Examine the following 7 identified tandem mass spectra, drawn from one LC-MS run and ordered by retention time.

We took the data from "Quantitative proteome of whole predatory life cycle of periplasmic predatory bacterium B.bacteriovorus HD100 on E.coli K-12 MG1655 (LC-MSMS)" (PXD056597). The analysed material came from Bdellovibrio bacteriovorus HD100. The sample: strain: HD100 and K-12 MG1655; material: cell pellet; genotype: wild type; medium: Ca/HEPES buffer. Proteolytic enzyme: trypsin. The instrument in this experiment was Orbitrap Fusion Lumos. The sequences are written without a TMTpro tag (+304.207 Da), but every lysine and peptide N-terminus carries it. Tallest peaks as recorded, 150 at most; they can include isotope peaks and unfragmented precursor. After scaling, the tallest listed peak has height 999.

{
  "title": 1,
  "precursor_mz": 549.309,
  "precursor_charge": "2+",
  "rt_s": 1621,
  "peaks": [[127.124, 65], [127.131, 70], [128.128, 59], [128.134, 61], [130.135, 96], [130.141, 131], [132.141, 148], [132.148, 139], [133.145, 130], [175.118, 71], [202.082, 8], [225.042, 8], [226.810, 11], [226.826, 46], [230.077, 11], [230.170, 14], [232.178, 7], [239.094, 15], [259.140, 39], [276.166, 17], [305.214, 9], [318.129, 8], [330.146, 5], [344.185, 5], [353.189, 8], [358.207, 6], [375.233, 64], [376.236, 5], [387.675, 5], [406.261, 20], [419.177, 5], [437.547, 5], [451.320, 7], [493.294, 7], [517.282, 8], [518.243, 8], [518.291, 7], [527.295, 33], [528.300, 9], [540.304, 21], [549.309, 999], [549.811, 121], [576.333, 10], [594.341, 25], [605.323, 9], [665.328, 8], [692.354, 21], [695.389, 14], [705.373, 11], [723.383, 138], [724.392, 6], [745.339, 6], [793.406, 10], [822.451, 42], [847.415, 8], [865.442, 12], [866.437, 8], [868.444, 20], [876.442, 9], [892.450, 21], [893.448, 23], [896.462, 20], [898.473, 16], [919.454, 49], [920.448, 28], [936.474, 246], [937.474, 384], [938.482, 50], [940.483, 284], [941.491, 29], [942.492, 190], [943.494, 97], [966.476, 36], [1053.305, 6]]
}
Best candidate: TSTEVTR - 0.99
Theoretical neutral mass: 1096.6049 Da
Share of listed intensity explained: 59%
Observed mass: 1096.603 Da
Order not shown by the fragments: none
Labelled peaks:
* 549.31 = prec^2+
* 132.14 = reporter ion
* 132.15 = reporter ion
* 723.38 = b4
* 130.14 = reporter ion
* 133.15 = reporter ion
* 549.81 = prec^2+ 13C
* 130.14 = reporter ion
* 175.12 = y1
* 127.13 = reporter ion
* 127.12 = reporter ion
* 375.23 = y3
* 128.13 = reporter ion
* 128.13 = reporter ion
* 822.45 = b5
* 259.14 = y2-NH3
* 594.34 = b3
* 692.35 = y6
* 540.30 = prec-H2O^2+
* 406.26 = b1
* 276.17 = y2
* 695.39 = a4
* 705.37 = b4-H2O
* 576.33 = b3-H2O
* 605.32 = y5
* 305.21 = tag ion
* 318.13 = int STE
* 493.29 = b2
* 358.21 = y3-NH3
* 724.39 = b4 13C
* 376.24 = y3 13C

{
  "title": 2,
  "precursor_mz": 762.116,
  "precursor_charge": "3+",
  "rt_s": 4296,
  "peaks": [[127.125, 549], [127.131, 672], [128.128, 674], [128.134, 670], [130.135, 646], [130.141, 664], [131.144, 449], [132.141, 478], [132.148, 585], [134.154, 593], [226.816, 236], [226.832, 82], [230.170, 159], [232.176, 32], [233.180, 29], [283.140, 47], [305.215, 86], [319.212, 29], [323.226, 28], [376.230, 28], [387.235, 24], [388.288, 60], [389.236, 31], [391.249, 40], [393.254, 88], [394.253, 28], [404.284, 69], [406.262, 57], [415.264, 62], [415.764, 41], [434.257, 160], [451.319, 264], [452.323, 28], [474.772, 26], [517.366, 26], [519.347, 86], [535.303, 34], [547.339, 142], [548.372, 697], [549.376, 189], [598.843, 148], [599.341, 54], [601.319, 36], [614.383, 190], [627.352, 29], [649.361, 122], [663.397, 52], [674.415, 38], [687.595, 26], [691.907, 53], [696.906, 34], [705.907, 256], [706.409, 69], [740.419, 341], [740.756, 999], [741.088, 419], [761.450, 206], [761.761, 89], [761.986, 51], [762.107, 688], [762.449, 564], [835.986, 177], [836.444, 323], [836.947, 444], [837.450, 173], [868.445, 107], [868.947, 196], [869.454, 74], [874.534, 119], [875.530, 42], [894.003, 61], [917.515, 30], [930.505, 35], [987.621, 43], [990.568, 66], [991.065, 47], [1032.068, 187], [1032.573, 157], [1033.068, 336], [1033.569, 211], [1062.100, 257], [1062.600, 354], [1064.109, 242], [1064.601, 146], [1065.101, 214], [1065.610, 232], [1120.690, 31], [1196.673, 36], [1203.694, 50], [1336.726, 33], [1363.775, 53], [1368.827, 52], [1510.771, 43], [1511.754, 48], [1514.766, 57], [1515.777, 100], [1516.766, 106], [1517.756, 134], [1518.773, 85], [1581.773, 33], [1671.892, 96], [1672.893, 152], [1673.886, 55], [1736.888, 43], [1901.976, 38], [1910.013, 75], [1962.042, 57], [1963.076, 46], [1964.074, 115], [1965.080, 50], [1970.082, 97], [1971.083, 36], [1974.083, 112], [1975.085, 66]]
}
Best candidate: TENKDTLLFYK - 0.99
Theoretical neutral mass: 2283.3296 Da
Share of listed intensity explained: 40%
Observed mass: 2283.326 Da
Order not shown by the fragments: N3-K4, L8-F9
Labelled peaks:
* 128.13 = reporter ion
* 127.13 = reporter ion
* 128.13 = reporter ion
* 130.14 = reporter ion
* 130.14 = reporter ion
* 134.15 = reporter ion
* 132.15 = reporter ion
* 127.13 = reporter ion
* 132.14 = reporter ion
* 131.14 = reporter ion
* 451.32 = y1
* 705.91 = b7^2+
* 614.38 = y2
* 835.99 = b9^2+
* 598.84 = b5^2+
* 649.36 = b6^2+
* 874.53 = y4
* 305.22 = tag ion
* 706.41 = b7^2+ 13C
* 406.26 = b1
* 599.34 = b5^2+ 13C
* 1203.69 = y7
* 987.62 = y5
* 875.53 = y4 13C
* 1196.67 = b5
* 535.30 = b2
* 696.91 = b7-H2O^2+
* 917.52 = b10^2+
* 452.32 = y1 13C

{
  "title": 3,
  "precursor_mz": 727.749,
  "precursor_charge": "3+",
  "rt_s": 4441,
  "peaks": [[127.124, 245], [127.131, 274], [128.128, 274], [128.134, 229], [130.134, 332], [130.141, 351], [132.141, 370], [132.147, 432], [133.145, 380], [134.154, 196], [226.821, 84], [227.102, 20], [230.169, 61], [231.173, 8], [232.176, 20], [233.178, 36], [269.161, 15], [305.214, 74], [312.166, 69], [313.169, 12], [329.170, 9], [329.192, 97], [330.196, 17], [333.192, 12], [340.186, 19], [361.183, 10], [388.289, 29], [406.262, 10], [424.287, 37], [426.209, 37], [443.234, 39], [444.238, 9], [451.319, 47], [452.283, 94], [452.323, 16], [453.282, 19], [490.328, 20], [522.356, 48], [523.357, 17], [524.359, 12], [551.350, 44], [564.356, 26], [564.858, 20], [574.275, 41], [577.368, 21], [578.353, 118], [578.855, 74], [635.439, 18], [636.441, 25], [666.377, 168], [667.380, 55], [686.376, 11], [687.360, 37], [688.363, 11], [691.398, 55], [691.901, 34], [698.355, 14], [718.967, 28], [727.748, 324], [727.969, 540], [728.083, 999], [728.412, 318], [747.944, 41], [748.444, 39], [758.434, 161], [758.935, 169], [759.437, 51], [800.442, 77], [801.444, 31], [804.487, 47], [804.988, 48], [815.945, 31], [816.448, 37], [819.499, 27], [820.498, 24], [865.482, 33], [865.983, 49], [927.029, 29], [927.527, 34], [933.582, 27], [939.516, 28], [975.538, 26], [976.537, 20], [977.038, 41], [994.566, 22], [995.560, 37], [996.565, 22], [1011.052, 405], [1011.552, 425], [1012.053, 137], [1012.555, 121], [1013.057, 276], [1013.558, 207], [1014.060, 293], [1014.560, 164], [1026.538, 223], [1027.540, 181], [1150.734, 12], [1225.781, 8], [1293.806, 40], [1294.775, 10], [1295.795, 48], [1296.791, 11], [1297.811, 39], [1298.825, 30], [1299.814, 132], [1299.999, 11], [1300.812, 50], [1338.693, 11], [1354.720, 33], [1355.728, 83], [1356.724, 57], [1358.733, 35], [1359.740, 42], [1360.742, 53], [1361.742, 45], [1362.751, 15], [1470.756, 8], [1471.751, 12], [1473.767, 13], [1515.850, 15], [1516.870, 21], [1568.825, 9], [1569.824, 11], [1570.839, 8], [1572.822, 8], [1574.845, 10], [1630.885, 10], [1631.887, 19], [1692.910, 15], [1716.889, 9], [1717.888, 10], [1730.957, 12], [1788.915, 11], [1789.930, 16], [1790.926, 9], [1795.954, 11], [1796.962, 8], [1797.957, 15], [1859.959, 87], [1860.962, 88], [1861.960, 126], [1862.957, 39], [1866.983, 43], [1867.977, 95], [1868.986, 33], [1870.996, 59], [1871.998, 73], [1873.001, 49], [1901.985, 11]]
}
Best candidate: FVDGKPELLMNPGR - 0.99
Theoretical neutral mass: 2180.2273 Da
Share of listed intensity explained: 48%
Observed mass: 2180.225 Da
Order not shown by the fragments: G4-K5, P6-E7, P12-R14
Labelled peaks:
* 132.15 = reporter ion
* 133.15 = reporter ion
* 132.14 = reporter ion
* 130.14 = reporter ion
* 130.13 = reporter ion
* 727.75 = prec^3+
* 127.13 = reporter ion
* 128.13 = reporter ion
* 127.12 = reporter ion
* 128.13 = reporter ion
* 1026.54 = y9
* 134.15 = reporter ion
* 1027.54 = y9 13C
* 758.94 = y11^2+ 13C
* 666.38 = b3
* 758.43 = y11^2+
* 578.35 = b5^2+
* 329.19 = y3
* 452.28 = b1
* 800.44 = y7
* 578.86 = b5^2+ 13C
* 305.21 = tag ion
* 312.17 = y3-NH3
* 691.40 = b7^2+
* 667.38 = b3 13C
* 759.44 = y11^2+ 13C2
* 865.98 = y13^2+ 13C
* 804.99 = b9^2+ 13C
* 804.49 = b9^2+
* 551.35 = b2
* 747.94 = b8^2+
* 574.28 = y5
* 748.44 = b8^2+ 13C
* 443.23 = y4
* 816.45 = y12^2+ 13C
* 424.29 = a1
* 426.21 = y4-NH3
* 687.36 = y6
* 995.56 = b13-NH3^2+
* 927.53 = b11^2+ 13C
* 691.90 = b7^2+ 13C
* 865.48 = y13^2+
* 801.44 = y7 13C
* 815.95 = y12^2+
* 927.03 = b11^2+
* 340.19 = int PEL
* 453.28 = b1 13C
* 1631.89 = y12 13C
* 330.20 = y3 13C
* 1515.85 = y11
* 698.36 = int PELLMN
* 313.17 = y3-NH3 13C
* 688.36 = y6 13C
* 1630.89 = y12
* 444.24 = y4 13C

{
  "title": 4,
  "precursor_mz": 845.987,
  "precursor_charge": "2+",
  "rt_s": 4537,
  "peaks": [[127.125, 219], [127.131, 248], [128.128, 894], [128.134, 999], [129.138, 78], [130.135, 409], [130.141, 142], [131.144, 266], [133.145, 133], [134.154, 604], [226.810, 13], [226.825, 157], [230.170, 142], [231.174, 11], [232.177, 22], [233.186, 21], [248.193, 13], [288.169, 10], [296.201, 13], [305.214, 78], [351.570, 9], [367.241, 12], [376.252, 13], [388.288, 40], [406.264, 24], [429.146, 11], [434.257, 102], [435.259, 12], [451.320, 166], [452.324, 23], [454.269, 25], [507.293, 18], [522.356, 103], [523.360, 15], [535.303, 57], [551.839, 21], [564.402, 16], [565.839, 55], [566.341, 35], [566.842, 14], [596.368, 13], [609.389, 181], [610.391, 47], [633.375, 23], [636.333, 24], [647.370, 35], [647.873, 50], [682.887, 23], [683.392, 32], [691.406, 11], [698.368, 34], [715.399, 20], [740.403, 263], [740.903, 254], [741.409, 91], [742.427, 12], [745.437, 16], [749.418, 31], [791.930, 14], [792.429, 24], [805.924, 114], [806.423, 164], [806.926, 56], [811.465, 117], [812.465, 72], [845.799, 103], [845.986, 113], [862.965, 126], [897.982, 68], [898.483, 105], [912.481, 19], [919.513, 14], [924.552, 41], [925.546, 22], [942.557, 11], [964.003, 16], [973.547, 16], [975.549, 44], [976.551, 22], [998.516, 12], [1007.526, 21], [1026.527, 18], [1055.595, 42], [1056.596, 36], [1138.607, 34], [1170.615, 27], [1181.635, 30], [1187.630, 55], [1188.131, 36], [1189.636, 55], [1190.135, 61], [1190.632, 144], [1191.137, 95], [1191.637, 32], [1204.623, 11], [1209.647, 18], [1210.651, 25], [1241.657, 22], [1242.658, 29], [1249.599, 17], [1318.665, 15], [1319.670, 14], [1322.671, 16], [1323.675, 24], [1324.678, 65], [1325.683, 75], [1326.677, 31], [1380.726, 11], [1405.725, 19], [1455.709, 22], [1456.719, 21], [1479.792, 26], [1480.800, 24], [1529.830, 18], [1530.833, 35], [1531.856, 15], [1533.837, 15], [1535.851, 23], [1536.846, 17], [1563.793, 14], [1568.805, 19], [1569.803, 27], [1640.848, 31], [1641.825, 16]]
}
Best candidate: AMELYNTLK - 0.90
Theoretical neutral mass: 1689.9621 Da
Share of listed intensity explained: 50%
Observed mass: 1689.959 Da
Order not shown by the fragments: none
Labelled peaks:
* 128.13 = reporter ion
* 128.13 = reporter ion
* 134.15 = reporter ion
* 130.14 = reporter ion
* 131.14 = reporter ion
* 127.13 = reporter ion
* 127.13 = reporter ion
* 451.32 = y1
* 130.14 = reporter ion
* 133.15 = reporter ion
* 845.99 = prec^2+
* 129.14 = reporter ion
* 305.21 = tag ion
* 924.55 = y5-H2O
* 749.42 = b4
* 636.33 = b3
* 452.32 = y1 13C
* 912.48 = b5
* 1026.53 = b6
* 507.29 = b2
* 564.40 = y2
* 376.25 = b1
* 942.56 = y5
Further peaks fit a co-eluting peptide: ETYKYADMLAMSAK (3+), giving y2 522.36, b2 535.30, y3 609.39, b3 698.37, y5 811.47, y7 1055.60, y8 1170.62, y9 1241.66, b7 1479.79

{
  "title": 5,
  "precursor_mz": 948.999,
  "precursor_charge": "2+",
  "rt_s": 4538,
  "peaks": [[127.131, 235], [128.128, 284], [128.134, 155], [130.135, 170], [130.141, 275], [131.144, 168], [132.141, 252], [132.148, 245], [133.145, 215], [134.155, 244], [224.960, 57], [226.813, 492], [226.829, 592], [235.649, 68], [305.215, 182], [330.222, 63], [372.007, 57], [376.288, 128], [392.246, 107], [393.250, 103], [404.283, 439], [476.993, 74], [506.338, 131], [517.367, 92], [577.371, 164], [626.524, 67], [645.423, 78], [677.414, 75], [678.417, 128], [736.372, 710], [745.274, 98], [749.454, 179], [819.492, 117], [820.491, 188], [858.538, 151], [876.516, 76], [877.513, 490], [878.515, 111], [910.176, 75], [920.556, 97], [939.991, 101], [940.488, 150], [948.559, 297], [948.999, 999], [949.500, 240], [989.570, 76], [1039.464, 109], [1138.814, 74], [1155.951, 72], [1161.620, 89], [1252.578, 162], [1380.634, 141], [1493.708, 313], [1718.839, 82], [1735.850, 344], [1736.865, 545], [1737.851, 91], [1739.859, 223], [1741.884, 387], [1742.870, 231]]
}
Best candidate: VLQNVMGDGNNYLR - 0.90
Theoretical neutral mass: 1895.9848 Da
Share of listed intensity explained: 52%
Observed mass: 1895.983 Da
Order not shown by the fragments: N4-V5, G7-D8, G9-R14
Labelled peaks:
* 949.00 = prec^2+
* 736.37 = y6
* 404.28 = b1
* 1493.71 = y13
* 128.13 = reporter ion
* 130.14 = reporter ion
* 132.14 = reporter ion
* 132.15 = reporter ion
* 134.16 = reporter ion
* 949.50 = prec^2+ 13C
* 127.13 = reporter ion
* 133.15 = reporter ion
* 305.22 = tag ion
* 130.14 = reporter ion
* 131.14 = reporter ion
* 1252.58 = y11
* 128.13 = reporter ion
* 858.54 = b5
* 940.49 = prec-NH3^2+
* 1380.63 = y12
* 376.29 = a1
* 1039.46 = y9
* 939.99 = prec-H2O^2+
* 517.37 = b2
* 1161.62 = b8
* 645.42 = b3
* 989.57 = b6

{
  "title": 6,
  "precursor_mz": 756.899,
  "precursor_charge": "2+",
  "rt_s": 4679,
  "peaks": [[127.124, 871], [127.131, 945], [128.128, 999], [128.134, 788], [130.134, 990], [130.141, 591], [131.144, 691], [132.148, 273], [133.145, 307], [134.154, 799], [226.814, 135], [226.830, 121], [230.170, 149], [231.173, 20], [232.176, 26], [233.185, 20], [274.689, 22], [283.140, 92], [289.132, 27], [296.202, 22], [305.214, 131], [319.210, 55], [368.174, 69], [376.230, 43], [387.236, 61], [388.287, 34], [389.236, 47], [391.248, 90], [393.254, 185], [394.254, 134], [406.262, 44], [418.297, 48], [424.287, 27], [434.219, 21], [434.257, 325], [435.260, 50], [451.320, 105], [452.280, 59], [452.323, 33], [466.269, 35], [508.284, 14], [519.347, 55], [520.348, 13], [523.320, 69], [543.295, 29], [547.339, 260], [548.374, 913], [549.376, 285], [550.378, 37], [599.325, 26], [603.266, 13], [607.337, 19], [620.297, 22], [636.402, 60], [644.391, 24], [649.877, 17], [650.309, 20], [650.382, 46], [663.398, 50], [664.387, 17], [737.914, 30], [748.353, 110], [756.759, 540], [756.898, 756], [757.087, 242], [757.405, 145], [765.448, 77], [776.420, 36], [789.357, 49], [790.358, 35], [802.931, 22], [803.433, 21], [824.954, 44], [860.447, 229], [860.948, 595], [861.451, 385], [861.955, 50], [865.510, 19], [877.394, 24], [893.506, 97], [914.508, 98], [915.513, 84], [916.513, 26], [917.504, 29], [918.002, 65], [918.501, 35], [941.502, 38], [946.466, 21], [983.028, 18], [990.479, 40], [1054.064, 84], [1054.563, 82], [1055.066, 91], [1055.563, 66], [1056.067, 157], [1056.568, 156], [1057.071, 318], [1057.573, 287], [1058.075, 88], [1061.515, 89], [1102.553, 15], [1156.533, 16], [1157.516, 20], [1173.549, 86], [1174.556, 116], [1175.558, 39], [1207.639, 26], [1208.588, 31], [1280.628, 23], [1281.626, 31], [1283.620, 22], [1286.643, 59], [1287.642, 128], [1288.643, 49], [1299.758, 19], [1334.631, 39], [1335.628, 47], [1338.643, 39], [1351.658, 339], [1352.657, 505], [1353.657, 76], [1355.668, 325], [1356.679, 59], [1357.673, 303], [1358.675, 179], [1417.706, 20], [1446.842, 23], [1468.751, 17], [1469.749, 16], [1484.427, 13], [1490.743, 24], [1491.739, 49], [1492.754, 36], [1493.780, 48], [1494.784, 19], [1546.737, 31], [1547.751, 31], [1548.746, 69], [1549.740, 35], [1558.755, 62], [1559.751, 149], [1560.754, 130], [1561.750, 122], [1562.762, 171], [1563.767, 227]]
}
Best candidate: FALEQWQMR - 0.90
Theoretical neutral mass: 1511.7880 Da
Share of listed intensity explained: 44%
Observed mass: 1511.783 Da
Order not shown by the fragments: M8-R9
Labelled peaks:
* 128.13 = reporter ion
* 130.13 = reporter ion
* 127.13 = reporter ion
* 127.12 = reporter ion
* 134.15 = reporter ion
* 128.13 = reporter ion
* 756.90 = prec^2+
* 131.14 = reporter ion
* 130.14 = reporter ion
* 133.15 = reporter ion
* 132.15 = reporter ion
* 757.41 = prec^2+ 13C
* 305.21 = tag ion
* 748.35 = y5
* 893.51 = b5
* 1061.52 = y8
* 765.45 = b4
* 523.32 = b2
* 636.40 = b3
* 452.28 = b1
* 990.48 = y7
* 424.29 = a1
* 289.13 = y2-NH3
* 1207.64 = b7
* 877.39 = y6
* 620.30 = y4
* 434.22 = y3
* 865.51 = a5
* 603.27 = y4-NH3

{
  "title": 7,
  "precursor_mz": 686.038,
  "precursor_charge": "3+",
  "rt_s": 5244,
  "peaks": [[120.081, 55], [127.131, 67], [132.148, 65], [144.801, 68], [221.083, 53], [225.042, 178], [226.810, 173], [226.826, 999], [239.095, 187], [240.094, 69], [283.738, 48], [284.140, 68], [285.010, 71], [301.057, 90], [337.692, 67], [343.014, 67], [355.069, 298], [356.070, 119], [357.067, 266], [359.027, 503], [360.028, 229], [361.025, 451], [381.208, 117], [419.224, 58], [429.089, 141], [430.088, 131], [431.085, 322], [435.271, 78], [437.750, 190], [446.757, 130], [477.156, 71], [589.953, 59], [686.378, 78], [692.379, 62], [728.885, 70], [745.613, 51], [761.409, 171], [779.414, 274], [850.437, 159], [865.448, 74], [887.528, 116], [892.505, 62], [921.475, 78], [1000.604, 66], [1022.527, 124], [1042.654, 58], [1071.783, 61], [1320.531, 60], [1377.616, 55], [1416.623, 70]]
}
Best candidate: SNVSSLAATAASAADLFR - 0.90
Theoretical neutral mass: 2055.0921 Da
Share of listed intensity explained: 17%
Observed mass: 2055.092 Da
Order not shown by the fragments: S1-S4, A11-D15, L16-R18
Labelled peaks:
* 779.41 = b5
* 761.41 = b5-H2O
* 850.44 = y8
* 1022.53 = y10
* 435.27 = y3
* 921.48 = y9
* 127.13 = reporter ion
* 132.15 = reporter ion
* 892.51 = b6
* 692.38 = b4
* 120.08 = Imm-F